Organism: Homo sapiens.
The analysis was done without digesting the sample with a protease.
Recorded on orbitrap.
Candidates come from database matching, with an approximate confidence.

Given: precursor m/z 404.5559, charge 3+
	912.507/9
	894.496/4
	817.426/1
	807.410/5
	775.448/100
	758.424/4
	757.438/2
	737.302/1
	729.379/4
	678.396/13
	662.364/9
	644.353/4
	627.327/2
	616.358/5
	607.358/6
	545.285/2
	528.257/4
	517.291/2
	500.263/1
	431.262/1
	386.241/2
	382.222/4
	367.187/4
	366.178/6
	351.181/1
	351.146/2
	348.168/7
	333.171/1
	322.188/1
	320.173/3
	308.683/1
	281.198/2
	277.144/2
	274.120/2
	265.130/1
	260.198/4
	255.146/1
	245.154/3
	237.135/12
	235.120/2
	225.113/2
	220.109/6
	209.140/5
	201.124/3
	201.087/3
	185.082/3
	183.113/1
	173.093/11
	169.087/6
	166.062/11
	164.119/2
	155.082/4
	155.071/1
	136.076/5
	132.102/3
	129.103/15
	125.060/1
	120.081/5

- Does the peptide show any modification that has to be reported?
  Negative.

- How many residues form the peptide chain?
  Peptide length = 11 residues.

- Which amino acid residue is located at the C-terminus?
  Residue: leucine or isoleucine (L/I).

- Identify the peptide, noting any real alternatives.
  AEVHPAGRYVL
P(correct): 0.99

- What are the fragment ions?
  y1 at 132.102 | y5 at 607.358 | y6 at 678.396 | y7 at 775.448 | y8 at 912.507 | b2 at 201.087 | y7-NH3 at 758.424 | a2 at 173.093 | int. VH-CO at 209.140 | int. HP at 235.120 | int. VH at 237.135 | int. RY at 320.173 | int. EVH-H2O at 348.168 | int. EVH at 366.178 | int. PAGR at 382.222 | int. PAGRY at 545.285 | int. PAGRYV at 644.353 | immonium Y at 136.076

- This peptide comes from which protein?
  Tyrosine-protein kinase receptor UFO (AXL, P30530), residues 858 to 868.

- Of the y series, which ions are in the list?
  y1, y5, y6, y7 and y8.

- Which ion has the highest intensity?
  m/z 775.448 is labelled y7, which refers to the last 7 residues (PAGRYVL), charge 1+.